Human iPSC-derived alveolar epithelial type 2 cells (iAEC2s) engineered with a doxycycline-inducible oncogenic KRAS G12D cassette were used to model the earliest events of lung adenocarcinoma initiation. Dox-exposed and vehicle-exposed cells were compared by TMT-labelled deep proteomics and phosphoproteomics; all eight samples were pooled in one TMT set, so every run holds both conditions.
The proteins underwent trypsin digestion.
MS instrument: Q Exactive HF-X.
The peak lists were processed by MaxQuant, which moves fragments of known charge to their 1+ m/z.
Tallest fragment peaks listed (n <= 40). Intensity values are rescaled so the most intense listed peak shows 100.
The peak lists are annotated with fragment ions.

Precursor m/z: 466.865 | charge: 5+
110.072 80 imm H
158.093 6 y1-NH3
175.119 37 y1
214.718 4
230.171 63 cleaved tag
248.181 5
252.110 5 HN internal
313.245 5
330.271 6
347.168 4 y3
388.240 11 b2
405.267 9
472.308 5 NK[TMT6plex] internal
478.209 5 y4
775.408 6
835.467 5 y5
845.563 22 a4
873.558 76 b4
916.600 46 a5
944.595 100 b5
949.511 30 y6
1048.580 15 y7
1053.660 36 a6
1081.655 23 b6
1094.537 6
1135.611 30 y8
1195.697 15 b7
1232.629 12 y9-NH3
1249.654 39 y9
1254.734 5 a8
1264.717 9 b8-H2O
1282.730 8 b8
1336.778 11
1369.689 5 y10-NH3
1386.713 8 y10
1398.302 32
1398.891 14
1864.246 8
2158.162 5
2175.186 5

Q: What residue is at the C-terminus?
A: Arginine, i.e. R.

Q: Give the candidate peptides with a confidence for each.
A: [TMT6plex]-SAQK[TMT6plex]AHNSVNK[TMT6plex]MGDR
Conf.: 99%

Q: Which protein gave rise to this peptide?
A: Msx2-interacting protein (SPEN, Q96T58), residues 58 to 72.

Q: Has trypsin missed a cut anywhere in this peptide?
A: The number of missed sites is 2: after K4 and K11.